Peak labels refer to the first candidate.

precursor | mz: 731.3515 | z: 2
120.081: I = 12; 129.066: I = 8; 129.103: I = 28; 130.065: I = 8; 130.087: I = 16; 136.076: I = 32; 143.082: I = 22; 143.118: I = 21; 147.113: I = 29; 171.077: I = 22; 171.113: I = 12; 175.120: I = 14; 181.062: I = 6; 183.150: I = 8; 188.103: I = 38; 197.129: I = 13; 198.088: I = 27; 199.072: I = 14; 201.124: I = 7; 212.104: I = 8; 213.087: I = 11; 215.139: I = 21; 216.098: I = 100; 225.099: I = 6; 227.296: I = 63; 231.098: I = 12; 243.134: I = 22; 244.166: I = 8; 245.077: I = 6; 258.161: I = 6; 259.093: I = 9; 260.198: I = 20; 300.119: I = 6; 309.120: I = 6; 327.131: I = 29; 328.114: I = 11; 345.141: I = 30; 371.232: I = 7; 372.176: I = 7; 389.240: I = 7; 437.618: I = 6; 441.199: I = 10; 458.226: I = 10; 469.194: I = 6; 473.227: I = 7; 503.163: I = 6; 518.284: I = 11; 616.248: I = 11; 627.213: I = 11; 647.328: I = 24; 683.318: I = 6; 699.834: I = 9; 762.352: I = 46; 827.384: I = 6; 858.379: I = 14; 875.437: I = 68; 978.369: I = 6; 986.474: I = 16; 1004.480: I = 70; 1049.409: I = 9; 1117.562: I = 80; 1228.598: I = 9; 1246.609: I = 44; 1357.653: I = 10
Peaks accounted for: 147.11 -> y1 +K, 260.20 -> y2 +L, 389.24 -> y3 +E, 518.28 -> y4 +E, 647.33 -> y5 +E, 762.35 -> y6 +D, 875.44 -> y7 +L, 1004.48 -> y8 +E, 1117.56 -> y9 +L, 1246.61 -> y10 +E, 216.10 -> b2 +NT, 345.14 -> b3 +E, 458.23 -> b4 +L, 129.10 -> y1-H2O, 130.09 -> y1-NH3, 371.23 -> y3-H2O, 986.47 -> y8-H2O, 1228.60 -> y10-H2O, 198.09 -> b2-H2O, 199.07 -> b2-NH3, 327.13 -> b3-H2O, 328.11 -> b3-NH3, 441.20 -> b4-NH3, 188.10 -> a2, 213.09 -> int. TE-H2O, 215.14 -> int. EL-CO, 231.10 -> int. TE, 243.13 -> int. EL, 245.08 -> int. DE, 259.09 -> int. EE, 372.18 -> int. ELE, 473.23 -> int. TELE, 503.16 -> int. DEEE
Leading candidate: NTELELDEEELK - 0.99
Chemical formula: C61H100N14O27; Precursor mass error: +0.1 ppm; Intensity explained: 69%; Bond coverage: 10 of 11; Precursor neutral mass: 1460.688 Da; Residues the ladder does not order: N1-T2

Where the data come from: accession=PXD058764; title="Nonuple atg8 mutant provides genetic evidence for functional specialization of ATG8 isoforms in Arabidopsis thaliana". The sample derives from Arabidopsis thaliana. The sample: strain: Col-0; material: seedlings, 7-day-old; extract: streptavidin pull-down of biotinylated proteins, on-bead trypsin digest. Protease used: trypsin. Acquisition: HCD on Orbitrap Exploris 480.